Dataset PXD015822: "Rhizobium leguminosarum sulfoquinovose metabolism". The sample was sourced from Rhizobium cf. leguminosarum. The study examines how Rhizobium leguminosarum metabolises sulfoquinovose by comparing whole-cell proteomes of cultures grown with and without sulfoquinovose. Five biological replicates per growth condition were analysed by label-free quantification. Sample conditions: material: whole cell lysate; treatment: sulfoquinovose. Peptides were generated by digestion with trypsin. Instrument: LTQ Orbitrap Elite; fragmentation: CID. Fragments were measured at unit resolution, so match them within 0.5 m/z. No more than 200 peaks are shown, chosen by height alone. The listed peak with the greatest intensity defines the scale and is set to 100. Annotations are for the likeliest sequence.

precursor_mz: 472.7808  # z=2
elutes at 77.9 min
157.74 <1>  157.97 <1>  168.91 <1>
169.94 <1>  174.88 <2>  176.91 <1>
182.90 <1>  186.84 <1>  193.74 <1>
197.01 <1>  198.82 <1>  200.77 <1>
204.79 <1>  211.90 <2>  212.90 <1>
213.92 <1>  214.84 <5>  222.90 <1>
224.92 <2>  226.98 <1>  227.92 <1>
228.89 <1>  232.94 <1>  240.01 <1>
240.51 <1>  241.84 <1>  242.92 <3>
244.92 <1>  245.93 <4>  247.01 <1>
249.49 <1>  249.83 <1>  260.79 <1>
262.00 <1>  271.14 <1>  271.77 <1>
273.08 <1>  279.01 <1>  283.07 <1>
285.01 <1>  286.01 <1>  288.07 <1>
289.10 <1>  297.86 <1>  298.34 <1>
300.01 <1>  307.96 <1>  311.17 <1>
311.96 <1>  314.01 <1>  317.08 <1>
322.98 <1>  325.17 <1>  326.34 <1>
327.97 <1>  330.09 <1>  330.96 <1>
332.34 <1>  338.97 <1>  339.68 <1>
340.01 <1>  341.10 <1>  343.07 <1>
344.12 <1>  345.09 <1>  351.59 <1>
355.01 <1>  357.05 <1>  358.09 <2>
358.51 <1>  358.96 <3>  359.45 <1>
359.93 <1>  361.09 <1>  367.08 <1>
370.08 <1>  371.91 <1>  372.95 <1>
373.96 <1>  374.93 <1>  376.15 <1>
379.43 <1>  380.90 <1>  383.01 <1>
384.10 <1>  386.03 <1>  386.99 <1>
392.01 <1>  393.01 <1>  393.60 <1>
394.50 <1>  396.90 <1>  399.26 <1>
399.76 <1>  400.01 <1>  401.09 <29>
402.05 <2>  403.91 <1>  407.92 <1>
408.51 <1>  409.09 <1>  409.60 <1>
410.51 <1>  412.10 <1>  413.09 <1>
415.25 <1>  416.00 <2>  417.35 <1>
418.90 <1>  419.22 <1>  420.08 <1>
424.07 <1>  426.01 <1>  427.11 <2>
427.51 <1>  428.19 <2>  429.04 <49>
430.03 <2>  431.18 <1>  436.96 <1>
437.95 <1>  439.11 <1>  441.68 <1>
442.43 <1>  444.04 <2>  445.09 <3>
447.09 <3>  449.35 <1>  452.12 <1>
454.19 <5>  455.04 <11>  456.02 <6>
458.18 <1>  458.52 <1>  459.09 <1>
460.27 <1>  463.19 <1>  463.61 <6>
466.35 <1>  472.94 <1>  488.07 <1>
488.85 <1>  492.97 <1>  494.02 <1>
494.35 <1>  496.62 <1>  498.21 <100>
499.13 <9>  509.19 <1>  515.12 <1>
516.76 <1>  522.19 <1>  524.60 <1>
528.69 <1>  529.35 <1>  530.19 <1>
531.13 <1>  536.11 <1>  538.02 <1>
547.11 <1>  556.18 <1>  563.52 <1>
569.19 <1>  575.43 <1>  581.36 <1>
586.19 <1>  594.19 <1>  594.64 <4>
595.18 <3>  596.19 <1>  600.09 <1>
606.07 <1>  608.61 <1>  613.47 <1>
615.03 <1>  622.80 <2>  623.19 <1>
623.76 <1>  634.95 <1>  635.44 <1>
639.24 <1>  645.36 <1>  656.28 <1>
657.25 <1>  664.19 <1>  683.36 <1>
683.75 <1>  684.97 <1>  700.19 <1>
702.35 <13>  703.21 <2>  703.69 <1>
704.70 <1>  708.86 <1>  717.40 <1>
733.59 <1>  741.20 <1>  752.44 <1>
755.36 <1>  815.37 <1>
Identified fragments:
ion	m/z
y1 +R	174.88
y3 +LL	401.09
y4 +P	498.21
y6 +GF	702.35
b2 +EI	242.92
b4 +GF	447.09
b4-H2O	429.04
a2	214.84
precursor-H2O(2+)	463.61
y3 isotope	402.05
b4-H2O isotope	430.03
y4 isotope	499.13
y6 isotope	703.21
Match: EIGFPLLR (prob. 99%)
Modifications: none | Formula: C45H73N11O11 | Share of listed intensity explained: 56% | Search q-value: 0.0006 | Neutral mass: 943.547 Da | Stretches of unproven order: E1-I2, G3-F4